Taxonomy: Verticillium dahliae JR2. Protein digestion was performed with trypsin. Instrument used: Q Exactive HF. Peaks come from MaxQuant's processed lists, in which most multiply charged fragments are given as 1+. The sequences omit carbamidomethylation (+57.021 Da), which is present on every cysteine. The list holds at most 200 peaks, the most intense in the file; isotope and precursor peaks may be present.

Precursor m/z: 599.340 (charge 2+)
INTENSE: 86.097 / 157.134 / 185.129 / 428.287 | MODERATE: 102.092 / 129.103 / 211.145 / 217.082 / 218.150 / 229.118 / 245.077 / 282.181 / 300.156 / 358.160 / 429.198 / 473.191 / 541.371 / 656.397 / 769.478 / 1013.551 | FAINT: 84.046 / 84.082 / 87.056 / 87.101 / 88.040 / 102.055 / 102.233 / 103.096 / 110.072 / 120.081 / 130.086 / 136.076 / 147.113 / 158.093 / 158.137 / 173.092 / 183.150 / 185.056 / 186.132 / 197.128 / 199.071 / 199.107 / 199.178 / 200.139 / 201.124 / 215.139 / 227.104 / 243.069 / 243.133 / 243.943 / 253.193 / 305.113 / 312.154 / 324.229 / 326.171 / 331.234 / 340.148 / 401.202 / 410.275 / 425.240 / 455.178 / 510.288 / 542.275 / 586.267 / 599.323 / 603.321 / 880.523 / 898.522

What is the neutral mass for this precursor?
1196.665 Da, which is the difference m/z − 1.00728 multiplied by 2.

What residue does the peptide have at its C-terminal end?
That is lysine (K).

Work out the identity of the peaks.
147.113 = y1 +K, 218.150 = y2 +A, 331.234 = y3 +I, 428.287 = y4 +P, 541.371 = y5 +I, 656.397 = y6 +D, 769.478 = y7 +I, 898.522 = y8 +E, 1013.551 = y9 +D, 185.129 = b2 +AL, 300.156 = b3 +D, 429.198 = b4 +E, 129.103 = y1-H2O, 130.086 = y1-NH3, 200.139 = y2-H2O, 201.124 = y2-NH3, 410.275 = y4-H2O, 157.134 = a2, 401.202 = a4, 183.150 = IP-CO internal, 211.145 = IP internal, 215.139 = EI-CO internal, 217.082 = DE-CO internal, 229.118 = LD internal, 243.133 = EI internal, 245.077 = DE internal, 282.181 = PIA internal, 324.229 = IPI internal, 326.171 = DIP internal, 340.148 = LDE-H2O internal, 358.160 = LDE internal, 473.191 = DEID internal, 84.046 = imm(E-H2O), 84.082 = imm(K-NH3), 86.097 = imm(L/I), 88.040 = imm(D), 102.055 = imm(E), 87.101 = imm(L/I) 13C, 158.137 = a2 13C, 186.132 = b2 13C

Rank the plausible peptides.
ALDEIDIPIAK (confident, 99%)

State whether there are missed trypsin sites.
The peptide contains none.

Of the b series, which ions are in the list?
b2, b3 and b4.

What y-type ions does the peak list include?
y1, y2, y3, y4, y5, y6, y7, y8 and y9.

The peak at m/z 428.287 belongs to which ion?
m/z: 428.287 | Ion: y4 | Description: the last 4 residues (PIAK), charge 1+